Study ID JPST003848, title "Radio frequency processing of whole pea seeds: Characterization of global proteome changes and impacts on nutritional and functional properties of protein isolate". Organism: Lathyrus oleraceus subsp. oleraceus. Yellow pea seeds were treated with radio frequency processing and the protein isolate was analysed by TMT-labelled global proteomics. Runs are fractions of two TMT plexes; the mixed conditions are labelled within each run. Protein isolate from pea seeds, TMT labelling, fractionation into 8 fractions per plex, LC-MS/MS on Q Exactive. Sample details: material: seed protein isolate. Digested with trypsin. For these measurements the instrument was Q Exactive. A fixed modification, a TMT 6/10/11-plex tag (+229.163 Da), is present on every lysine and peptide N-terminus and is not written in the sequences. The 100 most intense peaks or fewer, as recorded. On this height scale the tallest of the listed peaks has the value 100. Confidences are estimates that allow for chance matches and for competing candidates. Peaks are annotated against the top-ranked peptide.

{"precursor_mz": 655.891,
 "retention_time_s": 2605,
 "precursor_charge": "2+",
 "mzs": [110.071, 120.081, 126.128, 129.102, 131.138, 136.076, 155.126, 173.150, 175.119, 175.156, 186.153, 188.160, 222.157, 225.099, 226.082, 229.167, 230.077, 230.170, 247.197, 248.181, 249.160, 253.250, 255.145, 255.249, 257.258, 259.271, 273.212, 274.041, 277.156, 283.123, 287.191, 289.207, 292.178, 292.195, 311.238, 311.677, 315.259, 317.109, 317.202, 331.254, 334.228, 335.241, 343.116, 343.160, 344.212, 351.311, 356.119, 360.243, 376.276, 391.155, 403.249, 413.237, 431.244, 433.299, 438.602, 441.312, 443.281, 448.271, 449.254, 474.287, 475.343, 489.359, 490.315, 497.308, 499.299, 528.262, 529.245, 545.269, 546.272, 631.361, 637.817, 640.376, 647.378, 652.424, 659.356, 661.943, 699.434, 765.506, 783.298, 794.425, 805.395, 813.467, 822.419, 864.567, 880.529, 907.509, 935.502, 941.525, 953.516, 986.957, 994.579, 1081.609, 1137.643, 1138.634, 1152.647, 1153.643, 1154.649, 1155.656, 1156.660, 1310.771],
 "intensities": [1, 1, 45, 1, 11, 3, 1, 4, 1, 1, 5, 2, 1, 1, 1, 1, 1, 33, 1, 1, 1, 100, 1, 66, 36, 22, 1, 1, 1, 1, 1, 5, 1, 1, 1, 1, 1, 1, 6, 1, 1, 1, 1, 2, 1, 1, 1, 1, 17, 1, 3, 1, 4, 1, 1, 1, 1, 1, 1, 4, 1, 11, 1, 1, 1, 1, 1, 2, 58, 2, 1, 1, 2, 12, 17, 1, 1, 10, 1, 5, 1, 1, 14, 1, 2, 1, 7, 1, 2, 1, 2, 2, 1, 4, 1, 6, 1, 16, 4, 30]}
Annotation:
| m/z | ion |
|---|---|
| 126.128 | reporter ion |
| 131.138 | reporter ion |
| 136.076 | immonium Y |
| 230.170 | tag ion |
| 289.207 | a1 |
| 317.202 | b1 |
| 343.160 | internal NDI |
| 376.276 | y1 |
| 403.249 | a2 |
| 413.237 | b2-H2O |
| 431.244 | b2 |
| 489.359 | y2 |
| 528.262 | b3-H2O |
| 529.245 | b3-NH3 |
| 546.272 | b3 |
| 631.361 | a4 |
| 647.378 | p-NH3 2+ |
| 652.424 | y3 |
| 659.356 | b4 |
| 765.506 | y4 |
| 794.425 | a5 |
| 805.395 | b5-NH3 |
| 822.419 | b5 |
| 880.529 | y5 |
| 907.509 | a6 |
| 935.502 | b6 |
| 994.579 | y6 |
| 1310.771 | p |
Sequences that fit: {"SNDIYLK": 0.99}
Mods: only the fixed ones
Explained intensity: 49%
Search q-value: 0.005
Source protein: 60S ribosomal protein L18 (KIW84_064091, A0A9D5AAL6)
Species: Pisum sativum
Order not shown by the fragments: none